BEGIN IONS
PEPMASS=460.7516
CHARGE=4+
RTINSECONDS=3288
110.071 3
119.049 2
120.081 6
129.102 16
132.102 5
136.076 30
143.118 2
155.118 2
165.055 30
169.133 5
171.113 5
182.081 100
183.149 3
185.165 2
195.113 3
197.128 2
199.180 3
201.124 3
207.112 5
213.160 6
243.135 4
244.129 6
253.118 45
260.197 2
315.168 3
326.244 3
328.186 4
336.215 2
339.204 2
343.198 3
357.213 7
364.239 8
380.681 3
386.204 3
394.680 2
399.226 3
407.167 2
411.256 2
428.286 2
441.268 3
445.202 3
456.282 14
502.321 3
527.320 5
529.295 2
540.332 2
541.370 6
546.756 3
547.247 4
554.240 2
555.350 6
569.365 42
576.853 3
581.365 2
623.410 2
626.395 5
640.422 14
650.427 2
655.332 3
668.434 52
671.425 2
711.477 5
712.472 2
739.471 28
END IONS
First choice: KDLVEALERDIISQNP
ID confidence: 85%
Could also be: other 15%
Chemical formula: C79H134N22O28
Monoisotopic mass: 1838.9738 Da
Error: +1.9 ppm
Matched intensity: 6%
Measured neutral mass: 1838.977 Da
Stretches of unproven order: K1-D2, E5-I12, S13-P16
Peak identities:
b2	244.13
b3-H2O	339.20
b3	357.21
a4	428.29
y4	445.20
b4	456.28

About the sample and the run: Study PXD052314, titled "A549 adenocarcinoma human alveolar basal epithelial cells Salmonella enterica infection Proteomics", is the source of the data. The study covers Escherichia coli and Homo sapiens. Experimental condition: strain: A549; material: cells. Enzyme field: none; sample not digested. Which instrument and fragmentation? Orbitrap Exploris 480 and HCD.